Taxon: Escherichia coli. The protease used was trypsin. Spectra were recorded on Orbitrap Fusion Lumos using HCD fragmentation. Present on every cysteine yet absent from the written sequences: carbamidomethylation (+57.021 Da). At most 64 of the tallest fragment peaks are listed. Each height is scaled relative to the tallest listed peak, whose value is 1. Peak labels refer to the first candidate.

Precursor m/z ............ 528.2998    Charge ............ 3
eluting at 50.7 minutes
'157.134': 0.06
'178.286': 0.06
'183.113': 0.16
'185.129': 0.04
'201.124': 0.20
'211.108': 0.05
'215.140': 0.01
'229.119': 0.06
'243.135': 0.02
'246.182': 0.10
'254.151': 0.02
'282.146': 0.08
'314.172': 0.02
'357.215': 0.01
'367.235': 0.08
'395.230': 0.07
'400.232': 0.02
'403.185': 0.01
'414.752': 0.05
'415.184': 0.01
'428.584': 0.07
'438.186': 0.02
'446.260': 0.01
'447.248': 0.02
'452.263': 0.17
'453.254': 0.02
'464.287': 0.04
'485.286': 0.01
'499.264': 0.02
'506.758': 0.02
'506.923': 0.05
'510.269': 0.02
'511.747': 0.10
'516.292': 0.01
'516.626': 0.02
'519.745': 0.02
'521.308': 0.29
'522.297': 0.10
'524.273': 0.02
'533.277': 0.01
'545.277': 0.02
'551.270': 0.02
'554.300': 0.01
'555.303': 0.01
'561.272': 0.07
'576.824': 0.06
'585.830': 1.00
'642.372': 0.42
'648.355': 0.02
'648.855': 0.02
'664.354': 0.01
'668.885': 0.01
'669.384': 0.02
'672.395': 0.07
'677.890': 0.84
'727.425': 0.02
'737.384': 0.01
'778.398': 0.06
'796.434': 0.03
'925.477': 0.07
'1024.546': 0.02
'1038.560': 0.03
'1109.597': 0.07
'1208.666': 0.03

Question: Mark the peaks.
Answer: y_2 = 246.18; y_6 = 672.40; y_7^2 = 414.75; y_8^2 = 464.29; y_9^2 = 521.31; y_10^2 = 585.83; y_11^2 = 642.37; y_11^3 = 428.58; y_12^2 = 677.89; y_12^3 = 452.26; y_13^2 = 727.43; y_13^3 = 485.29; b_2 = 229.12; b_10 = 1109.60; b_10^2 = 555.30; b_11 = 1208.67; y_3-18 = 357.22; y_10-18^2 = 576.82; y_12-18^2 = 668.89; b_2-18 = 211.11; b_3-18 = 282.15; b_4-18 = 395.23; b_5-18 = 524.27; b_7-18 = 737.38; b_8-18^2 = 447.25; a_2 = 201.12; parent-18^3 = 522.30; internal AL-28 = 157.13; internal AL = 185.13; internal LE-28 = 215.14; internal LE = 243.14; internal ALE = 314.17; internal ENVR = 499.26; y_12-18^2 iso1 = 669.38

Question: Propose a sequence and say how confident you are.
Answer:
* EVALENVRPTVEVK - 0.99